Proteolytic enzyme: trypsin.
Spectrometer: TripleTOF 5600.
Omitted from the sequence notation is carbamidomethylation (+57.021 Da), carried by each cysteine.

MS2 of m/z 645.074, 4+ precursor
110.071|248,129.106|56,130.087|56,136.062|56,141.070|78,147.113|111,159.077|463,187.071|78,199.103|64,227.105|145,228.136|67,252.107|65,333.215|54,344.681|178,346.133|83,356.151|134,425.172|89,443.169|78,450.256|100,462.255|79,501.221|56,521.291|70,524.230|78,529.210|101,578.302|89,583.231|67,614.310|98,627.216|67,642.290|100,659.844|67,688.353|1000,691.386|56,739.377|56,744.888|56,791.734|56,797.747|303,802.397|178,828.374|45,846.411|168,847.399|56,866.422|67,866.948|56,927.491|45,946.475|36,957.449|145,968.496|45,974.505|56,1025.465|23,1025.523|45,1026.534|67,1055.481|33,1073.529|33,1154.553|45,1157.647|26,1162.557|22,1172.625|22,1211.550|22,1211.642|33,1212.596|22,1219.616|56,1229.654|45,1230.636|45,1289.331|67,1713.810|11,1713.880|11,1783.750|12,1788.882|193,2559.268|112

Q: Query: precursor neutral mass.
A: Neutral mass = 4 × (m/z − 1.00728) = 2576.267 Da.

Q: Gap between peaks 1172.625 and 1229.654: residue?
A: Taking the difference yields 57.029, in agreement with glycine (G), residue mass 57.021.

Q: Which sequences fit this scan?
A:
* DAGGNYHILNVGHGVVQGTPEESVK - high, 99%

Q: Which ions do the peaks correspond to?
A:
110.071  H immonium
130.087  y1-NH3
147.113  y1
159.077  a2
187.071  b2
227.105  int(PE)
228.136  int(LN)
252.107  int(GHG)
333.215  y3
344.681  y6^2
462.255  y4
578.302  y11-NH3^2
688.353  y6
797.747  y23^3
802.397  b16^2
828.374  b8
846.411  y8
866.422  b17^2
866.948  y17-NH3^2
957.449  y9-NH3
1055.481  b10
1073.529  y10
1154.553  b11
1172.625  y11
1211.642  y12-H2O
1212.596  y12-NH3
1229.654  y12
1788.882  b18

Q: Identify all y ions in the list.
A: y1, y3, y4, y6, y8, y10, y11, y12 and y23.

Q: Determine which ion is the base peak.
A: The ion y6 gives the peak at m/z 688.353; it corresponds to the last 6 residues (PEESVK), charge 1+.